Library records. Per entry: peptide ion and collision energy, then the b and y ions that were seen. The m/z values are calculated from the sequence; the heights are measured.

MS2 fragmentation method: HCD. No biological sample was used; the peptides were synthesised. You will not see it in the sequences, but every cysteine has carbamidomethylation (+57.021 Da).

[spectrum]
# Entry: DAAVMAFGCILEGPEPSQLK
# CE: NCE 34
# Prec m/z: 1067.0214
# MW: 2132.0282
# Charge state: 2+
#m/z|relative abundance|Annotation
147.113|9.4|y1
187.071|36.9|b2
258.108|100.0|b3
260.197|6.5|y2
357.177|46.5|b4
388.255|4.4|y3
475.287|5.7|y4
488.217|14.9|b5
559.254|20.8|b6
572.340|95.6|y5
701.383|3.1|y6
706.323|6.0|b7
763.344|2.2|b8
798.436|26.9|y7
855.457|82.2|y8
923.375|3.6|b9
984.500|33.0|y9
1097.584|39.5|y10
1210.668|14.7|y11
1335.607|2.4|b13
1370.698|13.7|y12
1427.720|38.2|y13
1574.788|25.9|y14
1645.825|16.1|y15
1776.866|9.8|y16

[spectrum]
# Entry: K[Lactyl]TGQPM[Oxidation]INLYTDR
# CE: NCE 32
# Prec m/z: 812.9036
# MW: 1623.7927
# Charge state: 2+
#m/z|relative abundance|Annotation
175.119|28.0|y1
290.146|4.1|y2
302.171|73.6|b2
359.193|34.2|b3
391.194|17.8|y3
391.196|17.8|y6 2+
487.251|49.0|b4
521.255|2.8|y8 2+
536.279|0.5|b9 2+
554.257|23.5|y4
569.782|46.1|y9 2+
662.322|1.8|y11 2+
667.341|12.3|y5
668.334|7.6|b11 2+
712.846|1.3|y12 2+
725.848|0.6|b12 2+
731.339|1.3|b6
781.384|31.2|y6
844.423|0.5|b7
894.468|18.6|y7
958.466|1.3|b8
1041.503|3.1|y8
1071.550|0.4|b9
1138.556|100.0|y9
1266.615|2.0|y10
1323.636|20.6|y11
1424.684|4.1|y12

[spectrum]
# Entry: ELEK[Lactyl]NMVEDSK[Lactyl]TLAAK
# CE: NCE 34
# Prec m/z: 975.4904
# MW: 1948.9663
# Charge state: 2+
#m/z|relative abundance|Annotation
147.113|41.7|y1
218.150|60.3|y2
243.134|62.0|b2
289.187|56.0|y3
402.271|41.3|y4
503.319|49.1|y5
724.335|47.7|b11 2+
790.467|39.4|y7
817.376|23.5|b6
905.494|25.8|y8
1034.536|100.0|y9
1133.605|55.9|y10
1264.645|23.5|y11
1378.688|32.7|y12